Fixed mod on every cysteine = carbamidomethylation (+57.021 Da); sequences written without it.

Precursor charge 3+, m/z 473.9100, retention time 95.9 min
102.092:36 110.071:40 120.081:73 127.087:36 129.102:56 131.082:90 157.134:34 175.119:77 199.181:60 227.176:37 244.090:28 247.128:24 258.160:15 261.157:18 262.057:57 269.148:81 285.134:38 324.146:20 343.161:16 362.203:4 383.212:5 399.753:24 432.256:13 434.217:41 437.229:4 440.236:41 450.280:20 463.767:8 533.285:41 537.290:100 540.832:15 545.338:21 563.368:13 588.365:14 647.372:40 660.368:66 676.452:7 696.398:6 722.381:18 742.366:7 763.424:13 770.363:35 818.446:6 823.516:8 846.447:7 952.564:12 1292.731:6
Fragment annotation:
175.119,y1 +R
383.212,y3 +AH
440.236,y4 +G
537.290,y5 +P
269.148,y5^2
324.146,b2 +WH
437.229,b3 +L
770.363,b6 +FDA
742.366,a6
110.071,immonium H
120.081,immonium F
Potential peptides:
* WHLFDALPGAHR - 90%
Mods: none; Calculated mass: 1418.7208 Da; Intensity explained: 34%; Bond coverage: 7 of 11; Protein: Probable acyl-coenzyme A oxidase acox-1.5 (acox-1.5, P34355); Protein positions: 54-65; Precursor neutral mass: 1418.708 Da

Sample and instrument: The sample was sourced from Caenorhabditis elegans. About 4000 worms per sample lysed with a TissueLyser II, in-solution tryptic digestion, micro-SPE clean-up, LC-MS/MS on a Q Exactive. Experimental condition: material: whole worms; extract: tryptic digest of worm lysate. For digestion, trypsin was used. Instrument | Q Exactive.